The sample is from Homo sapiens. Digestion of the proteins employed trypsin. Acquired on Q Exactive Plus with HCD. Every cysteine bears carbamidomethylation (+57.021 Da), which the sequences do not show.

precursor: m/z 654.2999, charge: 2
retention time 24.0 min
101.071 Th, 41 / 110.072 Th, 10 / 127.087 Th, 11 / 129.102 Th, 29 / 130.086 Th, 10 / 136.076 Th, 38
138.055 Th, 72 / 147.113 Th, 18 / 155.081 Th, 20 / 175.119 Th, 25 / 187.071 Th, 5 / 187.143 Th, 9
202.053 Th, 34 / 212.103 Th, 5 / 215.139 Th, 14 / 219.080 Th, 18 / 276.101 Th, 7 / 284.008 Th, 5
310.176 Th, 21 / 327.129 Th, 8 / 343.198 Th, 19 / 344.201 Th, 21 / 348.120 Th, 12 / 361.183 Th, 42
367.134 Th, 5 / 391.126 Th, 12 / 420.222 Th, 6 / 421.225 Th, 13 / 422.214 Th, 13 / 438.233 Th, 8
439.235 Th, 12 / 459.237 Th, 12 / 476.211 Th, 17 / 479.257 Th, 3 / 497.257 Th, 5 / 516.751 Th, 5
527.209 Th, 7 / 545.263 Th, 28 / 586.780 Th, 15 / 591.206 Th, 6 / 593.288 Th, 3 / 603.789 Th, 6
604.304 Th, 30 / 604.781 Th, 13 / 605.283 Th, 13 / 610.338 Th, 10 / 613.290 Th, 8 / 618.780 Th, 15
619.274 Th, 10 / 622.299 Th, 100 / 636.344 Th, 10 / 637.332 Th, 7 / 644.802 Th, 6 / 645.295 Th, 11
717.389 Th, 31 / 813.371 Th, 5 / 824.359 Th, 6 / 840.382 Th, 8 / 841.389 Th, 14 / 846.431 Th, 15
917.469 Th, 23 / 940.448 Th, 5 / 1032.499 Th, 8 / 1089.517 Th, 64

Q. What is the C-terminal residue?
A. R, arginine.

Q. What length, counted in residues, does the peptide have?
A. Residue count: 12.

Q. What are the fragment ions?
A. 175.119 is y1 +R, 361.183 is y3 +GE, 476.211 is y4 +D, 604.304 is y5 +K, 717.389 is y6 +I, 846.431 is y7 +E, 917.469 is y8 +A, 459.237 is y8++, 1032.499 is y9 +D, 516.751 is y9++, 1089.517 is y10 +G, 545.263 is y10++, 618.780 is y11++ +M(+15.99), 219.080 is b2 +AM(+15.99), 276.101 is b3 +G, 391.126 is b4 +D, 591.206 is b6 +AE, 586.780 is y11-CH4SO++, 155.081 is b2-CH4SO, 212.103 is b3-CH4SO, 327.129 is b4-CH4SO, 527.209 is b6-CH4SO, 622.299 is precursor-CH4SO++, 645.295 is precursor-H2O++

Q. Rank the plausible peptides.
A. AM(+15.99)GDAEIKDGER (99%)

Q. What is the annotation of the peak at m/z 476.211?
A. m/z 476.211 is identified as y4, representing the last 4 residues (DGER), charge 1+.

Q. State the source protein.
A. Coatomer subunit beta' (COPB2, P35606), residues 329 to 340.